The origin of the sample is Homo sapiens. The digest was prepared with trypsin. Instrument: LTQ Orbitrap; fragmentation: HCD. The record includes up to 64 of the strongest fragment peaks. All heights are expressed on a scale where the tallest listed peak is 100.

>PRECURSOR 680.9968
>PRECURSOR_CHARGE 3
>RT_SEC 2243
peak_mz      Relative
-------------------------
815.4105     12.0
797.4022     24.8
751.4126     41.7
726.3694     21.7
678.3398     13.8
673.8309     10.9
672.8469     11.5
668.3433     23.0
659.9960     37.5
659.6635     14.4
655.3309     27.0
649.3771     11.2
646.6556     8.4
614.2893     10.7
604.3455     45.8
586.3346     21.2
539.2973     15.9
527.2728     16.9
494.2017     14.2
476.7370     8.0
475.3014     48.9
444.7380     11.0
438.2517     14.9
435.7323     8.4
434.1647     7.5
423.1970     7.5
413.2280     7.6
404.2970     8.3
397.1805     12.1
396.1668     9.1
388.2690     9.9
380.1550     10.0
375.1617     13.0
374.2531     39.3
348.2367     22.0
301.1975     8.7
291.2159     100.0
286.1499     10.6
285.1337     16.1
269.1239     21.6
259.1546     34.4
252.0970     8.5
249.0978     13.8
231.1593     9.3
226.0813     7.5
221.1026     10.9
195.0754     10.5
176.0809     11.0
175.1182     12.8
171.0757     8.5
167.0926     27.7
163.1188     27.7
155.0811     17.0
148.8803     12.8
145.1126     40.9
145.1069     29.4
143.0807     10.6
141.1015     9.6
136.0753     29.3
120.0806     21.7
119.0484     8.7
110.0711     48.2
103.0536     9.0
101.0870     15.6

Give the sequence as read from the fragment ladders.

Precursor m/z 680.9968, charge 3+, neutral mass 2039.969 Da.

y series read C-terminus first; origin at water plus a proton (19.018):
y1 291.2159: +272.1981 = K(+144.10)
y2 438.2517: +147.0358 = M(+15.99)
y3 539.2973: +101.0456 = T
y4 668.3433: +129.0460 = E
y5 815.4105: +147.0672 = F
Gap from the last y ion to MH+: 1225.57 = residues left unassigned

b ions read from the N-terminal end; the starting point is a proton (1.007):
b1 259.1546: +258.1473 = N with the terminal +144.10
b3 413.2280: +154.0734 = a gap (could be G + P, in either order)
b4 527.2728: +114.0448 = N
b5 655.3309: +128.0581 = Q
b6 726.3694: +71.0385 = A
b7 797.4022: +71.0328 = A

From b 797.4022, y 815.4105 and the neutral mass: 429.17 = residues left unassigned

Combined: [iTRAQ4plex]-N[154.0734 Da]NQAA[429.17 Da]FETM[Oxidation]K[iTRAQ4plex]. These steps give only the mass of each gap.

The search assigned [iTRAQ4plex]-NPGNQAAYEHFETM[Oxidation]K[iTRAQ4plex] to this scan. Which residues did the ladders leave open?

154.0734 Da is PG, whose residues add up to 154.074.
429.17 Da is YEH, whose residues add up to 429.165.
Peptide mass: 2039.961 Da (calculated).

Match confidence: very high
Marked peaks:
  110.0711 Imm-H
  120.0806 Imm-F
  136.0753 Imm-Y
  231.1593 a1
  259.1546 b1
  269.1239 int(PGN)
  291.2159 y1
  374.2531 y2-CH4SO
  413.2280 b3
  438.2517 y2
  444.7380 y6-CH4SO²⁺
  475.3014 y3-CH4SO
  476.7370 y6²⁺
  527.2728 b4
  539.2973 y3
  604.3455 y4-CH4SO
  655.3309 b5
  659.6635 prec-CH4SO³⁺
  668.3433 y4
  726.3694 b6
  751.4126 y5-CH4SO
  797.4022 b7
  815.4105 y5